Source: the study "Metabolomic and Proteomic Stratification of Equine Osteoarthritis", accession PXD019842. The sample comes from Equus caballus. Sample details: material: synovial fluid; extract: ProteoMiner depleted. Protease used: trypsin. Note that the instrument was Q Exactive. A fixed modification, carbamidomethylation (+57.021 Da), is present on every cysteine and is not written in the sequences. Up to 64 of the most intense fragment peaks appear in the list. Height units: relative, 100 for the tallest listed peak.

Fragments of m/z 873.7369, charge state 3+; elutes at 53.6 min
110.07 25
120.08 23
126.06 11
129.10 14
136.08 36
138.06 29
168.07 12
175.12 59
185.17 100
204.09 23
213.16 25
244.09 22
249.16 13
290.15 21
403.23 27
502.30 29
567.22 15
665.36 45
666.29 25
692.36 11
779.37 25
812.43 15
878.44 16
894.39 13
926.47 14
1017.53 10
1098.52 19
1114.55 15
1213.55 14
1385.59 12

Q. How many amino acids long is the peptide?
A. Its length is 23 residues.

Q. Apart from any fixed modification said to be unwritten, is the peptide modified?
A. The answer is no.

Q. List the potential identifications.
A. LVNEGEHVIDQGDDGDNFYVIDR (prob. 99%)

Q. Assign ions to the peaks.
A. a2+ = 185.17, y1+ = 175.12, y5+ = 665.36, imm. Y = 136.08, y4+ = 502.30, y3+ = 403.23, b2+ = 213.16, b7+ = 779.37, imm. H = 110.07, imm. F = 120.08, int. NE = 244.09, y2+ = 290.15, y9+ = 1098.52, b8+ = 878.44, y6+ = 812.43, y7+ = 926.47, y10+ = 1213.55, y12+ = 1385.59

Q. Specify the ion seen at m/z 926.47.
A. You are looking at y7+ at m/z 926.47, which corresponds to the last 7 residues (NFYVIDR), charge 1+.

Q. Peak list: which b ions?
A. b2, b7 and b8.

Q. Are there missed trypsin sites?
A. None.

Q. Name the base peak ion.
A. What appears at m/z 185.17 is a2+, namely the first 2 residues (LV), charge 1+, minus CO.